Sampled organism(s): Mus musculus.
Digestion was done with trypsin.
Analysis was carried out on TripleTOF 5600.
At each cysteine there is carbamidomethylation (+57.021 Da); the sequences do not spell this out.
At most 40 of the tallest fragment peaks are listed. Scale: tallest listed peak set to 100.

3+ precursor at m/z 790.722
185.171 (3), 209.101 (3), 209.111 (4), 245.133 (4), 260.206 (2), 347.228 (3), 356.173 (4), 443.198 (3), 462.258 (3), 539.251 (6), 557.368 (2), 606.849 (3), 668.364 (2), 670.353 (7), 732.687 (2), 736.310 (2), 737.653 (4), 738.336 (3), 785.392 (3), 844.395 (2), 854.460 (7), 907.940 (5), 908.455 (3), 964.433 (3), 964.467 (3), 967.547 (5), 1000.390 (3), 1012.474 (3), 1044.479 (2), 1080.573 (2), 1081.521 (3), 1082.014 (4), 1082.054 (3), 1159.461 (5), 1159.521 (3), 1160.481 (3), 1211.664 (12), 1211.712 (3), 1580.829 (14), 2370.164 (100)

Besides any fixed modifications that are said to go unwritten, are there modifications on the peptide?
Nope.

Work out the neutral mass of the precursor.
By the relation M = (m/z − 1.00728) × 3, M is 2369.144 Da.

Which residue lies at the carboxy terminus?
Leucine or isoleucine, written L/I.

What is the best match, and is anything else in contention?
AHFSISNSAEDPFIAIHADSKL, 99%

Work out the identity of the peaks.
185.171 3 unassigned
209.101 3 b2
209.111 4 unassigned
245.133 4 unassigned
260.206 2 unassigned
347.228 3 y3
356.173 4 b3
443.198 3 b4
462.258 3 y4
539.251 6 unassigned
557.368 2 unassigned
606.849 3 unassigned
668.364 2 unassigned
670.353 7 y6
732.687 2 unassigned
736.310 2 unassigned
737.653 4 unassigned
738.336 3 unassigned
785.392 3 unassigned
844.395 2 b8
854.460 7 y8
907.940 5 y17++
908.455 3 unassigned
964.433 3 unassigned
964.467 3 unassigned
967.547 5 y9
1000.390 3 unassigned
1012.474 3 b19++
1044.479 2 b10
1080.573 2 unassigned
1081.521 3 y20++
1082.014 4 y20++ 13C
1082.054 3 unassigned
1159.461 5 unassigned
1159.521 3 b11
1160.481 3 unassigned
1211.664 12 y11
1211.712 3 unassigned
1580.829 14 unassigned
2370.164 100 precursor

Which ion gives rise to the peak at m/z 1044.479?
That's b10 at m/z 1044.479, in other words the first 10 residues (AHFSISNSAE), charge 1+.

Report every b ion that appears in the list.
b2, b3, b4, b8, b10, b11 and b19.